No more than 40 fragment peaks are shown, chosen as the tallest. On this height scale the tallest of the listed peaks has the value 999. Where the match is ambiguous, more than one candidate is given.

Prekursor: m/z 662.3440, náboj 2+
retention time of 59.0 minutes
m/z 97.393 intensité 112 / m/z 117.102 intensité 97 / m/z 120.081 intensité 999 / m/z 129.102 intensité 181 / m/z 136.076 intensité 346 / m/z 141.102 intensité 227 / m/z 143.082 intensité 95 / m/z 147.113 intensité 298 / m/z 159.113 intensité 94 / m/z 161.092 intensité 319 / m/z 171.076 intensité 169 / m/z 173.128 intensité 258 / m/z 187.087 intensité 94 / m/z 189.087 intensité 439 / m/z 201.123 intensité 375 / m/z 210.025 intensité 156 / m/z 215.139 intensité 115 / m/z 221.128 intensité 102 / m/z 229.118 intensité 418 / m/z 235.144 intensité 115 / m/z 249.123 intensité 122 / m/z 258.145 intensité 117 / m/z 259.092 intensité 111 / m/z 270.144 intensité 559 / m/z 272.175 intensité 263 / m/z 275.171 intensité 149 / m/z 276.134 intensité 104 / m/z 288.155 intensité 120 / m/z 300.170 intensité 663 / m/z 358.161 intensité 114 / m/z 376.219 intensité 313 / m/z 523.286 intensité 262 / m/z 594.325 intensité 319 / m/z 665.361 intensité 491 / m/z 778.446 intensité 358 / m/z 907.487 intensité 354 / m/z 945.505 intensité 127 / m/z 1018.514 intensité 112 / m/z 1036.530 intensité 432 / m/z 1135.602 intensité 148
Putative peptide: TSVEELAAFTQK
Confidence in the match: confident
Chemical formula: C58H94N14O21 | Calculated mass: 1322.6718 Da | Precursor error: +1.2 ppm | Share of listed intensity explained: 73% | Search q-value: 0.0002 | Species: Porites lobata | Observed mass: 1322.673 Da
Peak labels: 120.081 immonium F, 129.102 y1-H2O, 143.082 int AA, 147.113 y1, 161.092 a2, 171.076 b2-H2O, 189.087 b2, 201.123 int VE-CO, 221.128 int FT-CO, 229.118 int VE, 249.123 int FT, 258.145 y2-NH3, 259.092 int EE, 270.144 b3-H2O, 275.171 y2, 288.155 b3, 358.161 int VEE, 376.219 y3, 523.286 y4, 594.325 y5, 665.361 y6, 778.446 y7, 907.487 y8, 1018.514 y9-H2O, 1036.530 y9, 1135.602 y10

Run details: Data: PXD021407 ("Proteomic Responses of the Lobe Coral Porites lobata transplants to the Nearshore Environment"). Material from Porites lobata was analysed. Sample details: material: coral fragment; extract: host S9 post-mitochondrial protein fraction, tryptic digest. Proteins were proteolysed with trypsin. MS instrument: Q Exactive | fragmentation: HCD.